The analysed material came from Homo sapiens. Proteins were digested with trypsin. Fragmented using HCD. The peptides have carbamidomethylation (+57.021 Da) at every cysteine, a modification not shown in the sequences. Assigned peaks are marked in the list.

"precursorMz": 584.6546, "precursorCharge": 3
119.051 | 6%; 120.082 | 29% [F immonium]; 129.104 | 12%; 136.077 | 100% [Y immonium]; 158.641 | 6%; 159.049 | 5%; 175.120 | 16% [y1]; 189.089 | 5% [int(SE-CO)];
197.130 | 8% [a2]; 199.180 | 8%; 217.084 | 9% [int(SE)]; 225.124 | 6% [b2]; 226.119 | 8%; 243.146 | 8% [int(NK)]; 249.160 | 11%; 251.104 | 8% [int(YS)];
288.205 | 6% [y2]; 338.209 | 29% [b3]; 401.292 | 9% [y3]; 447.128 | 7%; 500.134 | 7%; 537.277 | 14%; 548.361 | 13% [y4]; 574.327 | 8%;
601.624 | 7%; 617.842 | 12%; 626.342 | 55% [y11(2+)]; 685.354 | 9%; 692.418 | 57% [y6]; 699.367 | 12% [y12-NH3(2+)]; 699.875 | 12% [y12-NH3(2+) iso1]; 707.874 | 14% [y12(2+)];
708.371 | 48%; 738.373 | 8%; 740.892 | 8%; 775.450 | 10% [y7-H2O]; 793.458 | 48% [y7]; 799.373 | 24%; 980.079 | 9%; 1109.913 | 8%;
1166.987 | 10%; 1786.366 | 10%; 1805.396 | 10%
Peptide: (-17.03)-QLLYSENKTGSFLIR - high, 99%
Molecular formula: C80H126N20O24
Theoretical neutral mass: 1750.9254 Da
Matched intensity: 64%
Cleavages seen: 9 of 14
Protein match: Tyrosine-protein kinase FRK (FRK, P42685)
Location: 129-143
Organism: Homo sapiens
Neutral mass: 1750.942 Da